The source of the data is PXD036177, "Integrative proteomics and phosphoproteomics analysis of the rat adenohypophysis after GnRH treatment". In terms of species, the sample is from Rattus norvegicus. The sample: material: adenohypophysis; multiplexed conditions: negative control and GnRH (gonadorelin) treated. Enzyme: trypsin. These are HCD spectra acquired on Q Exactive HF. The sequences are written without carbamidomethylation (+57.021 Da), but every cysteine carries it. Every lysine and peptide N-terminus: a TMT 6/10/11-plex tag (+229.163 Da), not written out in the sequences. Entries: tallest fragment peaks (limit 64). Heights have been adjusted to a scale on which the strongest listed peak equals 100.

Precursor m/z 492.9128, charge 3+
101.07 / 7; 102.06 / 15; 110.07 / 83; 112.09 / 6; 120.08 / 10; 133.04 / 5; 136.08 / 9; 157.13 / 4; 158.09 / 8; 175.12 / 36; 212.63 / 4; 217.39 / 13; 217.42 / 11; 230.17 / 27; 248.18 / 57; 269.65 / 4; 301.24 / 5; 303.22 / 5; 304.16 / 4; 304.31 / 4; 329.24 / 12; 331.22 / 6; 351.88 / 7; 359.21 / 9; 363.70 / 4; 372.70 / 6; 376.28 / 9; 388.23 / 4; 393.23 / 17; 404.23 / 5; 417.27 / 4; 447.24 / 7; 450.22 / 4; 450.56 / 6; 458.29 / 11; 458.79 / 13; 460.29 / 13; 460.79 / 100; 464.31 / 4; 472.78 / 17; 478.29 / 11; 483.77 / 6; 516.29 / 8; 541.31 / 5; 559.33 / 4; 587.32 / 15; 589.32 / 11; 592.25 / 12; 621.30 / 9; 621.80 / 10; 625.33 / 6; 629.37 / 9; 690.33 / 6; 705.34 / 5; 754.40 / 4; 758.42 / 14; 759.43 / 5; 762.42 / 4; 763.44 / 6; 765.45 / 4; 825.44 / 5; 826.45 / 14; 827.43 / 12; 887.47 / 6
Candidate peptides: {"GHGGSFIQECR": 0.98}
Modifications: only the fixed ones; Elemental formula: C59[13C]4H98N19[15N]O19S; Calculated monoisotopic mass: 1475.7142 Da; Bonds covered: 5 of 10; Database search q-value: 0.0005; From protein: Prickle planar cell polarity protein 2 (Prickle2, A0ABK0LLG8); Taxon: Rattus norvegicus; Observed mass: 1475.717 Da
Ion assignments:
- 175.12: y1+
- 592.25: y4+
- 212.63: b2++
- 269.65: b4++
- 625.33: b5+
- 158.09: y1-NH3+
- 304.16: b5-H2O++
- 101.07: imm Q
- 102.06: imm E
- 110.07: imm H
- 112.09: imm R-NH3
- 120.08: imm F
- 133.04: imm C(cam)
- 230.17: whole tag